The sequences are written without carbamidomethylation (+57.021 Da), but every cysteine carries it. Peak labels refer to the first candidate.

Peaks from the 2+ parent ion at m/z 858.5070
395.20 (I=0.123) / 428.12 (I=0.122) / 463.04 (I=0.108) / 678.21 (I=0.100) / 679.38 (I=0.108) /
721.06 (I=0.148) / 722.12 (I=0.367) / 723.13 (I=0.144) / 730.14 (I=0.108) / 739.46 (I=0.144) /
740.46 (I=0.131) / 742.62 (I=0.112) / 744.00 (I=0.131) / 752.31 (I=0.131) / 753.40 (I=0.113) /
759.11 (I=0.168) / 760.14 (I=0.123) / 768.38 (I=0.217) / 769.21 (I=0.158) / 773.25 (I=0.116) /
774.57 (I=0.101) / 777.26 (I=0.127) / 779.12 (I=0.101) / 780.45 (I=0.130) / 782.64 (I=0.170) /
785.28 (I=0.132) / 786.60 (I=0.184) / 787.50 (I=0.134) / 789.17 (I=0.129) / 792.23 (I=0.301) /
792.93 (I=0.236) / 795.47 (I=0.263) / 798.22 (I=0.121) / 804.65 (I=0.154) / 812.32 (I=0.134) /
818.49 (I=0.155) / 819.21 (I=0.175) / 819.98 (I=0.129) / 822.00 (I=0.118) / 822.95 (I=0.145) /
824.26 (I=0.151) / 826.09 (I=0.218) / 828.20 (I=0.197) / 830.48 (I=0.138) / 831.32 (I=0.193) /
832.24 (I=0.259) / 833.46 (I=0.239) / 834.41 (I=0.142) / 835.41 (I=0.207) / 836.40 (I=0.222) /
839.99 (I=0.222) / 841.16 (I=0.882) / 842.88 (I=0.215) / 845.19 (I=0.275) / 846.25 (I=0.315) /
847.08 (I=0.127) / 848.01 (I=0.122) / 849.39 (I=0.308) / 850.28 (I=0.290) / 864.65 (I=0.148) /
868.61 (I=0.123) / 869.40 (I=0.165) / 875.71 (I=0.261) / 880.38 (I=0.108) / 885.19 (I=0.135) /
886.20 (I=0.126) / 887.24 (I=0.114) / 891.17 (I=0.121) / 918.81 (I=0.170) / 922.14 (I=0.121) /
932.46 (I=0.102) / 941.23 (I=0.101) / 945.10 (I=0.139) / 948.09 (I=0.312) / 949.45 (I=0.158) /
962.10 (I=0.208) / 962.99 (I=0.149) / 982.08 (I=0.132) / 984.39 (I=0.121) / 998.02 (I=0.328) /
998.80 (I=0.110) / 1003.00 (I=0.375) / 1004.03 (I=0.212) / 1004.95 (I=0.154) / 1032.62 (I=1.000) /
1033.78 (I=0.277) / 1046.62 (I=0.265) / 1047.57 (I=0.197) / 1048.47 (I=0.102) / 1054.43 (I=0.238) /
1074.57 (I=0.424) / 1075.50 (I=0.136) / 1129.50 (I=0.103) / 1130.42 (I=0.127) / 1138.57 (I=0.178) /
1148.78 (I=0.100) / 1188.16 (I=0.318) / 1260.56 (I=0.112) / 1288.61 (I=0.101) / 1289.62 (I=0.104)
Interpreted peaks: 395.20 [y3], 1288.61 [y12], 428.12 [b4], 768.38 [b7], 849.39 [prec-18^2]
Proposed sequence: KLADQLVGNVGLIFTK
ID confidence: 0.90
Formula: C79H134N20O22
Explained intensity: 5%
Backbone bonds with an ion: 3 of 15

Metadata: Digestion enzyme: trypsin. Ion dissociation was performed by CID. The fragment scans are low resolution (about ±0.5 m/z).